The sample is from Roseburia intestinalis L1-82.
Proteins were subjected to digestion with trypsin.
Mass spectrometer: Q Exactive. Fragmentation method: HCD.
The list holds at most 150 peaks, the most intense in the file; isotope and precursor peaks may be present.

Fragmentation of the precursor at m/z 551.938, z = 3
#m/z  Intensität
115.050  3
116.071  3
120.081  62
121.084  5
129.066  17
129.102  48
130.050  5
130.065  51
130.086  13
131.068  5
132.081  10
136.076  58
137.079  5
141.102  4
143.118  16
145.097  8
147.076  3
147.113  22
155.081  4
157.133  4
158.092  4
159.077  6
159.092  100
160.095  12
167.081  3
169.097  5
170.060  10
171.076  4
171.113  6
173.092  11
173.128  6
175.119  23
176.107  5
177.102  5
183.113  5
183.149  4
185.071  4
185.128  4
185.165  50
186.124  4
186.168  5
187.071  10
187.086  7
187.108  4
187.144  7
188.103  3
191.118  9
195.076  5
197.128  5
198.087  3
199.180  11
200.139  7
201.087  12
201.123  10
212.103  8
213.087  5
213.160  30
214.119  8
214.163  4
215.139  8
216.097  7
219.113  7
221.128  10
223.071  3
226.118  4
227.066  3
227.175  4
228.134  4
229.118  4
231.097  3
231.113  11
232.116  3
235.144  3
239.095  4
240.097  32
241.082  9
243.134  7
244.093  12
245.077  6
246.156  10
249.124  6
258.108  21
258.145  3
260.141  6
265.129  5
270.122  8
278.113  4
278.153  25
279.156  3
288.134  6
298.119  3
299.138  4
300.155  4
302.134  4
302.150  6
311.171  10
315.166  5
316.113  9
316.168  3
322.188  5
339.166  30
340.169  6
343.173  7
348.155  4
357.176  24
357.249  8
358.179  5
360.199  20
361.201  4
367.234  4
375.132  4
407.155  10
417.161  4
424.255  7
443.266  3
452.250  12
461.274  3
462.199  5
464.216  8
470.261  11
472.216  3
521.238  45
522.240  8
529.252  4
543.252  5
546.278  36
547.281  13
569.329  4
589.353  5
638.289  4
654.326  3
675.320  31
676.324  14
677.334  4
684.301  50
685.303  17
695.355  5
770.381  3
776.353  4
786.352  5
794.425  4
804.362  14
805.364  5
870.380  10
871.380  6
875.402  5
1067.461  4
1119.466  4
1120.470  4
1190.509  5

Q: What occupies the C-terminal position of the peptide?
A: Lysine, symbol K.

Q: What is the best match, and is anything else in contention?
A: EQVIVNTWYGGEMK (99%)

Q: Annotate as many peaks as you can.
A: y1-H2O at 129.102, y1-NH3 at 130.086, Imm-Y at 136.076, Imm-Y M+1 at 137.079, y1 at 147.113, Imm-W at 159.092, Imm-W M+1 at 160.095, b2-H2O at 240.097, b2-NH3 at 241.082, int GGE at 244.093, b2 at 258.108, y2-H2O at 260.141, int YGG at 278.113, y2 at 278.153, y2 M+1 at 279.156, int VNT at 315.166, b3-H2O at 339.166, b3-H2O M+1 at 340.169, b3 at 357.176, b3 M+1 at 358.179, int GGEM at 375.132, int YGGE at 407.155, b4-H2O at 452.250, y4 at 464.216, b4 at 470.261, y5 at 521.238, y5 M+1 at 522.240, b5 at 569.329, y6 at 684.301, y6 M+1 at 685.303, y7 at 870.380, y7 M+1 at 871.380, y9-H2O at 1067.461
Probably co-isolated: IVFTAEDAEEWNAR [z=3] - y1 at 175.119, b2 at 213.160, y2 at 246.156, y3 at 360.199, b4 at 461.274, y4 at 546.278, y5 at 675.320, y6 at 804.362, y7 at 875.402, y9 at 1119.466, y10 at 1190.509